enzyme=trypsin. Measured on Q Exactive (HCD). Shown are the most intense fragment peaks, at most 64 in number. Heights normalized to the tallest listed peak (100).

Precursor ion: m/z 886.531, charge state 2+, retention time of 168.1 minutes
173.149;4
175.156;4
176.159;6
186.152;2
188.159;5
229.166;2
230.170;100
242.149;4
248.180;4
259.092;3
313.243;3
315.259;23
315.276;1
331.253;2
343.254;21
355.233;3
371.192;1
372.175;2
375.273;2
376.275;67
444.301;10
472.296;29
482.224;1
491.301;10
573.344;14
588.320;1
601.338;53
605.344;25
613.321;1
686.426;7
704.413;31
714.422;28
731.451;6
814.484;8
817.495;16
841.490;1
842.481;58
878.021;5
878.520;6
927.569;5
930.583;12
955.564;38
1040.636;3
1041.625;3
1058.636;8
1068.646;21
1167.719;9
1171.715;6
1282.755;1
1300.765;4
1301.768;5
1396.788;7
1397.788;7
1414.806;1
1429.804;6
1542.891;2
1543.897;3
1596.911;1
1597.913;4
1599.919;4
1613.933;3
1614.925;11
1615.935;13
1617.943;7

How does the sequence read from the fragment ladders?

A precursor at m/z 886.531 with charge 2+ means a neutral mass of 1771.047 Da.

The y ladder begins at 19.018 (water plus a proton) and is read from the C-terminus:
y1 376.275: +357.257 = K(+229.16)
y2 491.301: +115.026 = D
y3 605.344: +114.043 = N
y4 704.413: +99.069 = V
y5 817.495: +113.082 = L/I
y6 930.583: +113.088 = L/I
y7 1058.636: +128.053 = Q
y8 1171.715: +113.079 = L/I
y9 1300.765: +129.050 = E
y10 1429.804: +129.039 = E
From the final y ion to the full peptide (MH+): 342.25 = L/I with the terminal +229.16

b-ion ladder, read starting at the N-terminus, from a single proton (1.007):
b1 343.254: +342.247 = L/I with the terminal +229.16
b2 472.296: +129.042 = E
b3 601.338: +129.042 = E
b4 714.422: +113.084 = L/I
b5 842.481: +128.059 = Q
b6 955.564: +113.083 = L/I
b7 1068.646: +113.082 = L/I
b8 1167.719: +99.073 = V
b10 1396.788: +229.069 = a gap (could be D + N, in either order)
Difference between MH+ less water and the last b ion: 357.26 = K(+229.16)

Peptide: (+229.16)-IEELQLIVNDK(+229.16) | calculated mass: 1771.050 Da. The mass differences alone cannot distinguish L from I.

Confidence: confident, 99%
Identified fragments:
m/z 230.170: whole tag
m/z 242.149: int(LQ)
m/z 259.092: int(EE)
m/z 315.259: a(1)+
m/z 343.254: b(1)+
m/z 355.233: int(LQL)
m/z 371.192: int(ELQ)
m/z 372.175: int(EEL)
m/z 376.275: y(1)+
m/z 444.301: a(2)+
m/z 472.296: b(2)+
m/z 491.301: y(2)+
m/z 573.344: a(3)+
m/z 588.320: y(3)-NH3+
m/z 601.338: b(3)+
m/z 605.344: y(3)+
m/z 686.426: a(4)+
m/z 704.413: y(4)+
m/z 714.422: b(4)+
m/z 814.484: a(5)+
m/z 817.495: y(5)+
m/z 842.481: b(5)+
m/z 878.021: prec-NH3++
m/z 878.520: prec-NH3++ isotope
m/z 927.569: a(6)+
m/z 930.583: y(6)+
m/z 955.564: b(6)+
m/z 1040.636: y(7)-H2O+
m/z 1058.636: y(7)+
m/z 1068.646: b(7)+
m/z 1167.719: b(8)+
m/z 1171.715: y(8)+
m/z 1282.755: y(9)-H2O+
m/z 1300.765: y(9)+
m/z 1301.768: y(9)+ isotope
m/z 1396.788: b(10)+
m/z 1397.788: b(10)+ isotope
m/z 1429.804: y(10)+